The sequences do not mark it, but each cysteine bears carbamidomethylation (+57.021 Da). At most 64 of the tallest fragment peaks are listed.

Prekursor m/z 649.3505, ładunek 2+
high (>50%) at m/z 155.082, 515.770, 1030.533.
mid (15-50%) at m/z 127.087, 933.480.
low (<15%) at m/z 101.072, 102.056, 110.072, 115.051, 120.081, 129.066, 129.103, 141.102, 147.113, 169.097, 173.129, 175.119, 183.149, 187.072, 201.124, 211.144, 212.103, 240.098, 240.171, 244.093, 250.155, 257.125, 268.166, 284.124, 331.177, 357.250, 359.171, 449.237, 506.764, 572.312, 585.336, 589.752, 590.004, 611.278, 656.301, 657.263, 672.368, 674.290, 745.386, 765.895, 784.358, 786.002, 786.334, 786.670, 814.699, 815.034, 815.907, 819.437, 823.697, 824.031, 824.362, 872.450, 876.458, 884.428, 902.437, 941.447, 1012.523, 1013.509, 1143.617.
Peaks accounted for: 515.770: y11²⁺; 1030.533: y11; 155.082: b2; 127.087: a2; 933.480: y10; 268.166: b3; 120.081: imm(F); 672.368: y7; 240.171: a3; 876.458: y9; 1143.617: y12; 585.336: y6; 819.437: y8; 572.312: y12²⁺; 357.250: y3; 147.113: y1; 250.155: b3-H2O; 359.171: int(PGGF); 212.103: int(NP); 129.103: y1-H2O; 183.149: int(PL-CO); 1013.509: y11-NH3; 1012.523: y11-H2O; 506.764: y11-H2O²⁺; 211.144: int(PL); 941.447: b11; 115.051: int(GG)
Suggested sequence: GPLPGGFSGGNPLK
ID confidence: almost certain
Chemical formula: C59H92N16O17; Calculated monoisotopic mass: 1296.6826 Da; Precursor error: +2.9 ppm; Source protein: Zinc finger and BTB domain-containing protein 12 (ZBTB12, Q9Y330); Position in protein: 318-331; Organism: Homo sapiens; Measured neutral mass: 1296.686 Da

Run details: This one is from Homo sapiens. Experimental condition: strain: U2OS; material: cells; method: Q Exactive HF; fraction: F5. Digestion was done with trypsin. The experiment used HCD for fragmentation.